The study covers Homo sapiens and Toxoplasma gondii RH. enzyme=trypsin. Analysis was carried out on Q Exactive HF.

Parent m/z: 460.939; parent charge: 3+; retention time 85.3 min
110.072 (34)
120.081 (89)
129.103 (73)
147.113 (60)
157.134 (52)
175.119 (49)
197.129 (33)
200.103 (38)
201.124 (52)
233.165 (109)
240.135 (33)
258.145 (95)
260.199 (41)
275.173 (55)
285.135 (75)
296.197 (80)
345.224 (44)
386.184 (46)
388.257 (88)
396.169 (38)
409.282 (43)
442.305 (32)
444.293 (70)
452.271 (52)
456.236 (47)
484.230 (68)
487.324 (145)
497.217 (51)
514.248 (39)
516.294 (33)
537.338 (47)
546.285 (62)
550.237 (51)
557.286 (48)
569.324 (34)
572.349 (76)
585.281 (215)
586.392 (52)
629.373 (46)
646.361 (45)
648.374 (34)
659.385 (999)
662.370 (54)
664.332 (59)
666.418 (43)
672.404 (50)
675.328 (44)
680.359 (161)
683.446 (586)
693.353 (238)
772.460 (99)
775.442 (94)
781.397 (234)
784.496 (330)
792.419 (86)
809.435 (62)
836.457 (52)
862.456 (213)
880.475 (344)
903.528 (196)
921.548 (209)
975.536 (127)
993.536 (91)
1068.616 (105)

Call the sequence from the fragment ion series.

For precursor m/z 460.939 and charge 3+: neutral mass 1379.795 Da.

y series read C-terminus first; origin at water plus a proton (19.018):
y1 147.113: +128.095 = K
y2 275.173: +128.060 = Q
y3 388.257: +113.084 = L/I
y4 487.324: +99.067 = V
y5 586.392: +99.068 = V
y6 683.446: +97.054 = P
y7 784.496: +101.050 = T
y8 921.548: +137.052 = H
y9 1068.616: +147.068 = F
Remaining mass between the last y ion and MH+: 312.19 = perhaps R + R

Together the steps give <312.19>FHTPVVLQK, with each open stretch written as its mass. I and L are not distinguished.

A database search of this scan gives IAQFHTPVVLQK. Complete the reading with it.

Gap 312.19 -> IAQ (312.180)
Its calculated mass is 1379.793 Da, and the precursor gives 1379.795.

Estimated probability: 99%
Fragment matches: [(110.07, "immonium H"), (120.08, "immonium F"), (129.10, "y1-H2O"), (147.11, "y1"), (157.13, "a2"), (258.15, "y2-NH3"), (275.17, "y2"), (296.20, "PVV internal"), (386.18, "FHT internal"), (388.26, "y3"), (409.28, "PVVL internal"), (452.27, "y8-H2O++"), (484.23, "AQFH internal"), (487.32, "y4"), (537.34, "PVVLQ internal"), (586.39, "y5"), (666.42, "y6-NH3"), (680.36, "b6-H2O"), (683.45, "y6"), (784.50, "y7"), (903.53, "y8-H2O"), (921.55, "y8"), (975.54, "b9-H2O"), (993.54, "b9"), (1068.62, "y9")]